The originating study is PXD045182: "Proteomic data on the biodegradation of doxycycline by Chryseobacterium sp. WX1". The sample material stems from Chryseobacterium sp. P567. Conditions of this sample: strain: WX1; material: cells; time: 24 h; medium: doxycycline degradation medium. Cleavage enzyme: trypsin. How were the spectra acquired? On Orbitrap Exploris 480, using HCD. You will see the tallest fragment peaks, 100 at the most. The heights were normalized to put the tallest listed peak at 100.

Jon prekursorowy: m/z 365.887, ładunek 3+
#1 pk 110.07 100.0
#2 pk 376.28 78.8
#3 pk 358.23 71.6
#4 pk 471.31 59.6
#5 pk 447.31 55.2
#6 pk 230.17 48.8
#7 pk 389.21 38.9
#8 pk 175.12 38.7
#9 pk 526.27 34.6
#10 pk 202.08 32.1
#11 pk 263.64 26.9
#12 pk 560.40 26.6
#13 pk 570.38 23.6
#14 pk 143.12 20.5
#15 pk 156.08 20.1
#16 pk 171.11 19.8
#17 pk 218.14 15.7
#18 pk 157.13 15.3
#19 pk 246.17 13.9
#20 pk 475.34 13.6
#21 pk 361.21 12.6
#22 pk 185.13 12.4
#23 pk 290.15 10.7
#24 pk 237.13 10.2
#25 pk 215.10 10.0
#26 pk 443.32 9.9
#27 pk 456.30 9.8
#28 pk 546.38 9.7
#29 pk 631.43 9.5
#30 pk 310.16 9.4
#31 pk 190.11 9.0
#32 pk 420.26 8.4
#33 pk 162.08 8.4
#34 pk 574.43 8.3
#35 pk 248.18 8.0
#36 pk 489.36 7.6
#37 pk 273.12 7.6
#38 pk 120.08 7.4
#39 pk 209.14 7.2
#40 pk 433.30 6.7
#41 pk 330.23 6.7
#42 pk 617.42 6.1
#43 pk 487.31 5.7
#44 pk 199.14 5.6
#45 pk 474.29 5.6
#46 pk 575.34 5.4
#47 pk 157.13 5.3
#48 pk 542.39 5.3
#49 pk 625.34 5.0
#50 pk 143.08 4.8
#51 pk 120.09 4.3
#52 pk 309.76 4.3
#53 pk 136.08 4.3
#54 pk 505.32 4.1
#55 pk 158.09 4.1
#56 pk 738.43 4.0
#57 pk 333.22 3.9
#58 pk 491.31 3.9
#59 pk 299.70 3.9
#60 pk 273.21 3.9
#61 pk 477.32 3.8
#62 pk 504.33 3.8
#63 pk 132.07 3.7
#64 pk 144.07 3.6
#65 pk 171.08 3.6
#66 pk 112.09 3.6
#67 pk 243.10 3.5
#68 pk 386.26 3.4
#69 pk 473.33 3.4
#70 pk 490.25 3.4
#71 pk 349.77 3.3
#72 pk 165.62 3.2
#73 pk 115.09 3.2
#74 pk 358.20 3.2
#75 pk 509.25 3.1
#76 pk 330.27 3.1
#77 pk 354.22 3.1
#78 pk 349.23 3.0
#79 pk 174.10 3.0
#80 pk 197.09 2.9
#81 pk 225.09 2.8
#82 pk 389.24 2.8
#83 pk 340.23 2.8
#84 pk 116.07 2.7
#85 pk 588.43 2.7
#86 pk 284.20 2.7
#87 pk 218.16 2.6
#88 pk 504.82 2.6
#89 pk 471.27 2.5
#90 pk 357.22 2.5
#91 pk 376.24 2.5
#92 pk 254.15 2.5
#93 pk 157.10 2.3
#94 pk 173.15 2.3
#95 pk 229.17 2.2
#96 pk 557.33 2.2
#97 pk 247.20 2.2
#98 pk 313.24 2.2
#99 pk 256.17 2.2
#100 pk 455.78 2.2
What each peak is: 110.07 imm H | 358.23 b1 | 471.31 b2 | 230.17 intact tag | 389.21 y3 | 175.12 y1 | 526.27 y4 | 263.64 y4²⁺ | 570.38 b3 | 290.15 y2 | 237.13 int(VH) | 215.10 int(VD) | 443.32 a2 | 273.12 y2-NH3 | 209.14 int(VH-CO) | 330.23 a1 | 542.39 a3 | 625.34 y5 | 158.09 y1-NH3 | 738.43 y6 | 112.09 imm R-NH3 | 509.25 y4-NH3 | 354.22 b4²⁺
Ranked matches:
1) [TMT6plex]-QLVHVDR 99%
Molecular formula: C45[13C]4H83N14[15N]O13
Intensity explained: 46%
Backbone bonds with an ion: 6 of 6
Protein: Glycosyltransferase family 39 protein (EU348_05135, A0A411DJR4)
Position in protein: 226-232
Measured neutral mass: 1094.639 Da
Stretches of unproven order: none